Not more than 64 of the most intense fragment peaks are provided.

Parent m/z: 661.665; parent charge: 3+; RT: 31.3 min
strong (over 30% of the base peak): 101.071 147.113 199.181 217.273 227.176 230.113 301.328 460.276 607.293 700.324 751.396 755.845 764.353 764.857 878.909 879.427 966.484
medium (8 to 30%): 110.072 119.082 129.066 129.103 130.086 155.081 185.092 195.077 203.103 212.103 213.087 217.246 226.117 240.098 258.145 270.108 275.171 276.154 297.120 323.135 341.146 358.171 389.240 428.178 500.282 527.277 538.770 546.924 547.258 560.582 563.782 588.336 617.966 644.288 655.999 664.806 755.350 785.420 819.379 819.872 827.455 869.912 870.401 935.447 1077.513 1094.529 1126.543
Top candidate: LLTQQADSPEDREPQQK [99%]
Molecular formula: C82H135N25O32
Calculated monoisotopic mass: 1981.9705 Da
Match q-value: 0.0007
Protein's organism: Mus musculus
Cleavage: one end was not made by the enzyme
Order not shown by the fragments: T3-Q4, P9-D11, R12-E13, P14-Q15
Fragment ions:
mz,ion
199.181,a2
878.909,y15^2+
607.293,y10^2+
700.324,y12^2+
227.176,b2
764.857,y13^2+ isotope
101.071,immonium Q
147.113,y1
764.353,y13^2+
755.845,y13-NH3^2+
819.872,y14-NH3^2+
129.103,y1-H2O
500.282,y4
258.145,y2-NH3
935.447,y16^2+
755.350,y13-H2O^2+
563.782,y9^2+
130.086,y1-NH3
819.379,y14-H2O^2+
664.806,y11^2+
358.171,int. TQQ
275.171,y2
1126.543,y9
785.420,y6
870.401,y15-NH3^2+

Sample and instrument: The sample was obtained from Mus musculus. Recorded for this sample: strain: C57BL/10J; extract: SDS lysate, MED FASP LysC and trypsin digest. Protease for the digest: trypsin. The mass spectrometer used was Q Exactive HF, with HCD as the fragmentation method.